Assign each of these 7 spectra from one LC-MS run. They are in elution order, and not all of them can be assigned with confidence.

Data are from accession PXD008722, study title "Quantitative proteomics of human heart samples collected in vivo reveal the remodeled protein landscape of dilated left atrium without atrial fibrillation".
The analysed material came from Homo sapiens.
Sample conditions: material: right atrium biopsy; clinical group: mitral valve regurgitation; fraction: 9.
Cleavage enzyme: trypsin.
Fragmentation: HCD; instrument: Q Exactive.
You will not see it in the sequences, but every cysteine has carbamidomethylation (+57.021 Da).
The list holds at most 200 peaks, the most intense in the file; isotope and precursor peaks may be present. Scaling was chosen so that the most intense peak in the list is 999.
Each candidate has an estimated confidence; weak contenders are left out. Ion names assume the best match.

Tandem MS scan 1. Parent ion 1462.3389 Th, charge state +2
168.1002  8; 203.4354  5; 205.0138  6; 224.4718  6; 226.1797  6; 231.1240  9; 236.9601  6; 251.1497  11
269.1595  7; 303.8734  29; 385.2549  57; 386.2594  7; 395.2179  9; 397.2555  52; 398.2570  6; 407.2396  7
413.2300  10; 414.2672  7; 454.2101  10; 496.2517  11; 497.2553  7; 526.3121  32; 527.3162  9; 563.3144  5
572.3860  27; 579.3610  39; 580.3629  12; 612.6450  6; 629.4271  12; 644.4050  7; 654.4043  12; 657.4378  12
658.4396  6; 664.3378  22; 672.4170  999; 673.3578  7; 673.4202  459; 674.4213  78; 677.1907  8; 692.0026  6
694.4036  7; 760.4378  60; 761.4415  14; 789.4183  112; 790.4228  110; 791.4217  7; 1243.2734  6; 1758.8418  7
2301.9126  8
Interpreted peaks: none made
Leading candidate: unassigned

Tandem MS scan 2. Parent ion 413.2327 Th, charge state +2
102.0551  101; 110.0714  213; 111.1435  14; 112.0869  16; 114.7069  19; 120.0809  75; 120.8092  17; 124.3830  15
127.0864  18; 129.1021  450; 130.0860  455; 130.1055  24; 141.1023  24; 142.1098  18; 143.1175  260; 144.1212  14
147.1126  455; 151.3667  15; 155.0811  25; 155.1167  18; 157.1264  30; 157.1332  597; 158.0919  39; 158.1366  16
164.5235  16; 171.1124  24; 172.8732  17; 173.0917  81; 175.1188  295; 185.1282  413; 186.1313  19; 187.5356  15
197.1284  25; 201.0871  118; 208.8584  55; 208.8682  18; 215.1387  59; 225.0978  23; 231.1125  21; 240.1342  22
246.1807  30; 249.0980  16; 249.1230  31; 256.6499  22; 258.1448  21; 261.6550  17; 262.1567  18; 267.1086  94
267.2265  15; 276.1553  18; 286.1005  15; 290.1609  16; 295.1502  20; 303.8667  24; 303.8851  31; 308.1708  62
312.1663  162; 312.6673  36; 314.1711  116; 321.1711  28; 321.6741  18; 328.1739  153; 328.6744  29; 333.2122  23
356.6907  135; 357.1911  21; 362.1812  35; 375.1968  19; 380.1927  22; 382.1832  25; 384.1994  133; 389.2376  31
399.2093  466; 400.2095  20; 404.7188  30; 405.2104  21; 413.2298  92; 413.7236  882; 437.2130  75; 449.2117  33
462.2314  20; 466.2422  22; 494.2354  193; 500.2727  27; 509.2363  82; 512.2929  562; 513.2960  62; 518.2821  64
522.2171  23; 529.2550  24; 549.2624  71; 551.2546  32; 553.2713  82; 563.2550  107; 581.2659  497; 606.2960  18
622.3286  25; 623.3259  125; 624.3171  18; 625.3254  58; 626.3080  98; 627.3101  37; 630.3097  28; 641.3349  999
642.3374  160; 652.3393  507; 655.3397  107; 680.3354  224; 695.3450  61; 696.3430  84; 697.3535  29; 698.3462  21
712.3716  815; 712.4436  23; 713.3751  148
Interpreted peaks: 175.1188 y1+ +R; 399.2093 y3+ +SH; 512.2929 y4+ +I; 256.6499 y4++; 641.3349 y5+ +E; 321.1711 y5++; 712.3716 y6+ +A; 356.6907 y6++; 185.1282 b2+ +LA; 314.1711 b3+ +E; 158.0919 y1-NH3+; 295.1502 y2-NH3+; 382.1832 y3-NH3+; 623.3259 y5-H2O+; 312.1663 y5-H2O++; 695.3450 y6-NH3+; 157.1332 a2+; 404.7188 parent-NH3++; 413.2298 parent++; 173.0917 int AE-CO; 201.0871 int AE; 225.0978 int SH; 102.0551 imm E; 110.0714 imm H; 112.0869 imm R-NH3; 158.1366 a2+ 13C; 186.1313 b2+ 13C; 312.6673 y5-H2O++ 13C; 321.6741 y5++ 13C; 357.1911 y6++ 13C; 400.2095 y3+ 13C; 513.2960 y4+ 13C; 642.3374 y5+ 13C; 713.3751 y6+ 13C
Leading candidate: LAEISHR
Certainty: 70%

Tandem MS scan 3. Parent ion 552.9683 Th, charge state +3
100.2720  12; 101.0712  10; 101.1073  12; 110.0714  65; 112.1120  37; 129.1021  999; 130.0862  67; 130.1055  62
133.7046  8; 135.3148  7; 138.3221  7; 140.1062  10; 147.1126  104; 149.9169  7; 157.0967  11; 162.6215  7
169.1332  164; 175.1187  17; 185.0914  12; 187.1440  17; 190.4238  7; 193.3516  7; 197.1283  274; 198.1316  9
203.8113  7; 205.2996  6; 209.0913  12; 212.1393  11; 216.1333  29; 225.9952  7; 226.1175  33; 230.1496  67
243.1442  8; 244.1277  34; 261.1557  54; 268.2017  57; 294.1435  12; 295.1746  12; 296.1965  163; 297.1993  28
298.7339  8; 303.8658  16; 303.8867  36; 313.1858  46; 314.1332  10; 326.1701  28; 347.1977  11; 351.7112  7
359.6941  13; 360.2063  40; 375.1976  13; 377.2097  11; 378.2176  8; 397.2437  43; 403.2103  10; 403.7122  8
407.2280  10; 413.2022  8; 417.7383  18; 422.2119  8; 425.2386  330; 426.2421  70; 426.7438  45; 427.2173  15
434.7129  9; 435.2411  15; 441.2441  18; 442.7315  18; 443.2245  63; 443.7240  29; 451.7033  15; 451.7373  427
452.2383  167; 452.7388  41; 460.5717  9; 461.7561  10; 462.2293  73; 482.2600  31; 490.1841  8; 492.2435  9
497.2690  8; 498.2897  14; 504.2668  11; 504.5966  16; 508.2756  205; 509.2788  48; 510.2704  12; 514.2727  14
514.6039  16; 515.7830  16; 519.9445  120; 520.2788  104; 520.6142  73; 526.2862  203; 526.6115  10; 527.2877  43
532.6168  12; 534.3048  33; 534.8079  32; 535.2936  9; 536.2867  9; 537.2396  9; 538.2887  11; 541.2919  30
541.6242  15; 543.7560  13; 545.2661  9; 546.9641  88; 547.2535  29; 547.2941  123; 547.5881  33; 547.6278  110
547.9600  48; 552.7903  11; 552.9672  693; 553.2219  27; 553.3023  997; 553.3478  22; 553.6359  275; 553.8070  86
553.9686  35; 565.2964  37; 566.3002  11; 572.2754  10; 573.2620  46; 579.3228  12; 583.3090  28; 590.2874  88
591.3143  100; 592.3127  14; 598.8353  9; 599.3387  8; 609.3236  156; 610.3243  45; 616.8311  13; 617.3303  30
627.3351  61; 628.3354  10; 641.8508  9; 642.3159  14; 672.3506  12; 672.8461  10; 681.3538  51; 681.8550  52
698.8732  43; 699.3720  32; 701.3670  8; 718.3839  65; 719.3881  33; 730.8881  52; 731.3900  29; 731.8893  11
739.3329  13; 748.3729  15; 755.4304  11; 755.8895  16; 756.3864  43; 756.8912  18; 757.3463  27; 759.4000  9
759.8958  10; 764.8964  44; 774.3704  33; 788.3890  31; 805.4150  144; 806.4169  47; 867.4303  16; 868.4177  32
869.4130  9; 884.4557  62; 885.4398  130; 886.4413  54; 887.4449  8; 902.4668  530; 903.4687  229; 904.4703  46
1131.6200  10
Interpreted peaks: none made
Leading candidate: no peptide assigned

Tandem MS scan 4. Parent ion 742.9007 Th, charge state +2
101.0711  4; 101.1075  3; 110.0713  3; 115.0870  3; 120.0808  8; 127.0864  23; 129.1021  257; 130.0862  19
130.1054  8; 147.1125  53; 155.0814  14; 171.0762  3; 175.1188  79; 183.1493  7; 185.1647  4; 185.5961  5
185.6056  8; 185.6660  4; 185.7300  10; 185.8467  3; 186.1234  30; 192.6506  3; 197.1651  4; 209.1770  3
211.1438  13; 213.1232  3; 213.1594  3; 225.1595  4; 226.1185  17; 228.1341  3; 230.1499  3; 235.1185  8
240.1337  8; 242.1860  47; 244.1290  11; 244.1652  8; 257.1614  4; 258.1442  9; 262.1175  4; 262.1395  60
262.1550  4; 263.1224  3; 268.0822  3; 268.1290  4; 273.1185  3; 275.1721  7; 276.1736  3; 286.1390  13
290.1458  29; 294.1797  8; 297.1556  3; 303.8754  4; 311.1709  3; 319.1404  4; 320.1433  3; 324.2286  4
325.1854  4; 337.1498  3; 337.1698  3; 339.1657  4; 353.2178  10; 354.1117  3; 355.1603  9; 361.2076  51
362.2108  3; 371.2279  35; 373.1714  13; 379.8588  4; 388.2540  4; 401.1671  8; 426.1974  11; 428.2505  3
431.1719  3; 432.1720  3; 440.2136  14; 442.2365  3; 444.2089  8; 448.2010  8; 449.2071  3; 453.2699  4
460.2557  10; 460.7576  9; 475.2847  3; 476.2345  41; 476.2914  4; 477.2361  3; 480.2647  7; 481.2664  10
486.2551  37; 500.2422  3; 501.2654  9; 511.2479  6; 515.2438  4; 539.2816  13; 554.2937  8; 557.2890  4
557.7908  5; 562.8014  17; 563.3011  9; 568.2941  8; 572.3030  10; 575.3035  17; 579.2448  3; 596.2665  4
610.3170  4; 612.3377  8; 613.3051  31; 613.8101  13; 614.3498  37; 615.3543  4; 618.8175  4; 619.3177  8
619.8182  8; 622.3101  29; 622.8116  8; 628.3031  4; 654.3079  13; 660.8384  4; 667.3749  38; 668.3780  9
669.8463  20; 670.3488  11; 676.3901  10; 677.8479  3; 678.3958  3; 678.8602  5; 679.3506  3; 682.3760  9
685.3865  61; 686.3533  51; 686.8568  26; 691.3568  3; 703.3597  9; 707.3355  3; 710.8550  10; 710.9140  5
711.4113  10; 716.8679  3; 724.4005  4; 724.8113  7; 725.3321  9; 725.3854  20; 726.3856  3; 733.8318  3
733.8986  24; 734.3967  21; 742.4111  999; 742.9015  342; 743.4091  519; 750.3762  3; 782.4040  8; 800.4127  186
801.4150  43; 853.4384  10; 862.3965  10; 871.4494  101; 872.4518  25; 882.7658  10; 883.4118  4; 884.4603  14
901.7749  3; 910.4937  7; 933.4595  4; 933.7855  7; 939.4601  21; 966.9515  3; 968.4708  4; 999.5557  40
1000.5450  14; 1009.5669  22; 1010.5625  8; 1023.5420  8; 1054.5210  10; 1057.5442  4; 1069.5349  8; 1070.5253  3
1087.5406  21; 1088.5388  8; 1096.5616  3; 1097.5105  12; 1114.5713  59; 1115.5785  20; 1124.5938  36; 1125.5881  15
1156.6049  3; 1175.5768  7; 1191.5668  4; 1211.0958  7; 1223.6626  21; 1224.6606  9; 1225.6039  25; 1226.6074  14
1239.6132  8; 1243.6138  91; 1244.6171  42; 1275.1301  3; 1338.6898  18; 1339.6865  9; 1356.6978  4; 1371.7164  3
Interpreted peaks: 147.1125 y1+ +K; 262.1395 y2+ +D; 361.2076 y3+ +V; 476.2345 y4+ +D; 575.3035 y5+ +V; 703.3597 y6+ +Q; 800.4127 y7+ +P; 871.4494 y8+ +A; 1114.5713 y10+ +DK; 557.7908 y10++; 1243.6138 y11+ +E; 622.3101 y11++; 1371.7164 y12+ +K; 686.3533 y12++; 242.1860 b2+ +LK; 371.2279 b3+ +E; 486.2551 b4+ +D; 614.3498 b5+ +K; 685.3865 b6+ +A; 910.4937 b8+ +PQ; 1009.5669 b9+ +V; 1124.5938 b10+ +D; 562.8014 b10++; 1223.6626 b11+ +V; 612.3377 b11++; 1338.6898 b12+ +D; 669.8463 b12++; 129.1021 y1-H2O+; 130.0862 y1-NH3+; 244.1290 y2-H2O+; 557.2890 y5-H2O+; 782.4040 y7-H2O+; 853.4384 y8-H2O+; 1096.5616 y10-H2O+; 1225.6039 y11-H2O+; 613.3051 y11-H2O++; 677.8479 y12-NH3++; 225.1595 b2-NH3+; 353.2178 b3-H2O+; 667.3749 b6-H2O+; 660.8384 b12-H2O++; 733.8986 parent-H2O++; 742.9015 parent++; 226.1185 int PQ; 228.1341 int QV; 230.1499 int KE-CO; 240.1337 int KE-H2O; 258.1442 int KE; 297.1556 int APQ; 325.1854 int PQV; 355.1603 int KED-H2O; 373.1714 int KED; 440.2136 int PQVD; 444.2089 int EDKA; 501.2654 int KEDK; 539.2816 int PQVDV; 654.3079 int PQVDVD; 101.0711 imm Q; 101.1075 imm K; 130.1054 y1-H2O+ 13C; 362.2108 y3+ 13C; 477.2361 y4+ 13C; 563.3011 b10++ 13C; 613.8101 y11-H2O++ 13C; 615.3543 b5+ 13C; 622.8116 y11++ 13C; 668.3780 b6-H2O+ 13C; 670.3488 b12++ 13C; 686.8568 y12++ 13C; 734.3967 parent-H2O++ 13C; 743.4091 parent++ 13C; 801.4150 y7+ 13C; 872.4518 y8+ 13C; 1010.5625 b9+ 13C; 1115.5785 y10+ 13C; 1125.5881 b10+ 13C; 1224.6606 b11+ 13C; 1226.6074 y11-H2O+ 13C; 1244.6171 y11+ 13C; 1339.6865 b12+ 13C
Leading candidate: LKEDKAPQVDVDK
Certainty: 99%
From protein: Glycine--tRNA ligase (GARS1, P41250); Protein positions: 81-93; Organism: Homo sapiens; Residues the ladder does not order: none

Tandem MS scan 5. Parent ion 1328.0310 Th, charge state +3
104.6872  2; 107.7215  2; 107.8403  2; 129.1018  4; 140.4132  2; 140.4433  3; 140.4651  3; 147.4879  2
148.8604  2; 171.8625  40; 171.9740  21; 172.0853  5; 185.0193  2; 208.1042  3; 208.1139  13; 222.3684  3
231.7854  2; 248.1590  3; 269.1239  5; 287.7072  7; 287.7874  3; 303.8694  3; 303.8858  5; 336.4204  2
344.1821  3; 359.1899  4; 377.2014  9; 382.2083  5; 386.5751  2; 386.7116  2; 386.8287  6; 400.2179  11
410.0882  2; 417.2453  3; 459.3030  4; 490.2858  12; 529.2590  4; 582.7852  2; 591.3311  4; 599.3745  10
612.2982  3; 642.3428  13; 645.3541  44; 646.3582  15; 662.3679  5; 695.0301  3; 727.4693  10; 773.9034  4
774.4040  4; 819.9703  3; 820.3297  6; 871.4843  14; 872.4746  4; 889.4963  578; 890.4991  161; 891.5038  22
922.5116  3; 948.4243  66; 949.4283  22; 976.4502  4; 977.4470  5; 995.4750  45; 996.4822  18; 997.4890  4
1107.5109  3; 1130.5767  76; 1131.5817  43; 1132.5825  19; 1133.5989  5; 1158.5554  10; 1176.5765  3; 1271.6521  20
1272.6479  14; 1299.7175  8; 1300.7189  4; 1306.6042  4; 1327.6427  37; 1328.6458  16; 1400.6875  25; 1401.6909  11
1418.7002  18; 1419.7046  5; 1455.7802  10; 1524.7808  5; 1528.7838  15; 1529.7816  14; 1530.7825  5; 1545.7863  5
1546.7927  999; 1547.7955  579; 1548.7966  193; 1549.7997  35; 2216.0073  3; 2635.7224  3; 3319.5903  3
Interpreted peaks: none made
Leading candidate: not identified

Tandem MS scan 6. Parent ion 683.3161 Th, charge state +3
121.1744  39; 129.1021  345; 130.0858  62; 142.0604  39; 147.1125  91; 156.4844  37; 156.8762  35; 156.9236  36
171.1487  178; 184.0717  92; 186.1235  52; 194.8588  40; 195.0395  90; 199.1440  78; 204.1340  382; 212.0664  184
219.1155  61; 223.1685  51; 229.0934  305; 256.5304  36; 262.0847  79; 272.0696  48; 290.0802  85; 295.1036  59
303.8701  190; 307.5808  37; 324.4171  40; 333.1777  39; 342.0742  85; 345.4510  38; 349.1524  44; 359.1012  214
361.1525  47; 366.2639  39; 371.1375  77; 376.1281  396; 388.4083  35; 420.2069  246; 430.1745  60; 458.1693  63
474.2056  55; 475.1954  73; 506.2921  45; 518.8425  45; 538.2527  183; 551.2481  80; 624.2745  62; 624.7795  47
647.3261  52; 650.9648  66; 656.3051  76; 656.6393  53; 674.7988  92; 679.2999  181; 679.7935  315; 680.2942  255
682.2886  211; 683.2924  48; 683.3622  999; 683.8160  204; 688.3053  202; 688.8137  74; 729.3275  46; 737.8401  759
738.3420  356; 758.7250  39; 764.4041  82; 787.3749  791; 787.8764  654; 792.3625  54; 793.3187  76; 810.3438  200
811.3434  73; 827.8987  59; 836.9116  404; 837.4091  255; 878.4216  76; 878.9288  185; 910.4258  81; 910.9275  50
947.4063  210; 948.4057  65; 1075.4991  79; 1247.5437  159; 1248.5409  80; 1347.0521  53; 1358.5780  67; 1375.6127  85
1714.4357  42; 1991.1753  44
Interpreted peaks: 147.1125 y1+ +K; 204.1340 y2+ +G; 333.1777 y3+ +E; 420.2069 y4+ +S; 551.2481 y5+ +M; 810.3438 y7+ +QM; 947.4063 y8+ +H; 474.2056 y8++; 1075.4991 y9+ +K; 538.2527 y9++; 1247.5437 y11+ +GD; 624.2745 y11++; 1375.6127 y12+ +Q; 688.3053 y12++; 737.8401 y13++ +V; 787.3749 y14++ +V; 836.9116 y15++ +V; 910.4258 y16++ +M[Oxidation]; 229.0934 b2+ +NN; 376.1281 b3+ +M[Oxidation]; 475.1954 b4+ +V; 129.1021 y1-H2O+; 130.0858 y1-NH3+; 186.1235 y2-H2O+; 793.3187 y7-NH3+; 1358.5780 y12-NH3+; 679.2999 y12-H2O++; 679.7935 y12-NH3++; 729.3275 y13-NH3++; 827.8987 y15-H2O++; 878.4216 y16-CH4SO++; 212.0664 b2-NH3+; 359.1012 b3-NH3+; 458.1693 b4-NH3+; 656.3051 b6-NH3+; 171.1487 int VV-CO; 199.1440 int VV; 262.0847 int NM[Oxidation]; 361.1525 int NM[Oxidation]V; 624.7795 y11++ 13C; 680.2942 y12-NH3++ 13C; 738.3420 y13++ 13C; 787.8764 y14++ 13C; 811.3434 y7+ 13C; 837.4091 y15++ 13C; 910.9275 y16++ 13C; 948.4057 y8+ 13C; 1248.5409 y11+ 13C
Leading candidate: NNM[Oxidation]VVVQGDKHQMMSEGK
Certainty: 99%
From protein: Titin (TTN, Q8WZ42); Protein positions: 13874-13891; Organism: Homo sapiens; Residues the ladder does not order: G8-D9, Q12-M13

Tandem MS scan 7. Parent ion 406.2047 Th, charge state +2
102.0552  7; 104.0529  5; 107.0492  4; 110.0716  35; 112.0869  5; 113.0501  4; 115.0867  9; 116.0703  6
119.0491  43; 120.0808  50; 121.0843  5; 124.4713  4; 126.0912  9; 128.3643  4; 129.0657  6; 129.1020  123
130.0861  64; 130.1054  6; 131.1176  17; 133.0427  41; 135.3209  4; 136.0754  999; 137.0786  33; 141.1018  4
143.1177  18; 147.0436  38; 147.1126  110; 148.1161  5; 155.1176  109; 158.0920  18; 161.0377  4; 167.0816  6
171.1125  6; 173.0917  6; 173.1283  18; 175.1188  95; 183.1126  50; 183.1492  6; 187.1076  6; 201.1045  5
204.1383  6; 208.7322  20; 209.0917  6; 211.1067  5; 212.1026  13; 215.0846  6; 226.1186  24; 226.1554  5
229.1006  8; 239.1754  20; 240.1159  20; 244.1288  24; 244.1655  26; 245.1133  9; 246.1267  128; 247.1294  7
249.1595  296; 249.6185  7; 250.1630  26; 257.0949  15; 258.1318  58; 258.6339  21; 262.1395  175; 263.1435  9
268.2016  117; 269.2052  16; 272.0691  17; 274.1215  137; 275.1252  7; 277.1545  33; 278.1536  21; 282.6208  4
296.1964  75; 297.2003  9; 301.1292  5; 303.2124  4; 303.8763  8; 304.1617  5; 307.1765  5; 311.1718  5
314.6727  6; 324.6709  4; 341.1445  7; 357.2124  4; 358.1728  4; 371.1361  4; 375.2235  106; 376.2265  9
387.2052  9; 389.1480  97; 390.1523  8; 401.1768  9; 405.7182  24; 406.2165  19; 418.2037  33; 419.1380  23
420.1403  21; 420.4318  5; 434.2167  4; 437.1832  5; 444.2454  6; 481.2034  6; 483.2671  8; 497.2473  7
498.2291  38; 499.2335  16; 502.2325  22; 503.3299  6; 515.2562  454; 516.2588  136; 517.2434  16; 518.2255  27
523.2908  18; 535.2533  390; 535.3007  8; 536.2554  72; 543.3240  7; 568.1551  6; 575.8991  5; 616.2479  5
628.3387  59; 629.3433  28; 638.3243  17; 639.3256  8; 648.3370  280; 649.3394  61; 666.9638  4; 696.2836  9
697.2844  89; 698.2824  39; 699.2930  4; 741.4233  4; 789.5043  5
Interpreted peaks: 147.1126 y1+ +K; 535.2533 y5+; 648.3370 y6+ +L; 324.6709 y6++; 277.1545 b2+ +YL; 481.2034 b4+ +GM[Oxidation]; 129.1020 y1-H2O+; 130.0861 y1-NH3+; 517.2434 y5-H2O+; 518.2255 y5-NH3+; 249.1595 a2+; 143.1177 int LG-CO; 171.1125 int LG; 389.1480 int GM[Oxidation]PS; 104.0529 imm M; 136.0754 imm Y; 130.1054 y1-H2O+ 13C; 137.0786 imm Y 13C; 148.1161 y1+ 13C; 250.1630 a2+ 13C; 390.1523 int GM[Oxidation]PS 13C; 536.2554 y5+ 13C; 649.3394 y6+ 13C
Leading candidate: YLGM[Oxidation]PSK
Certainty: 40%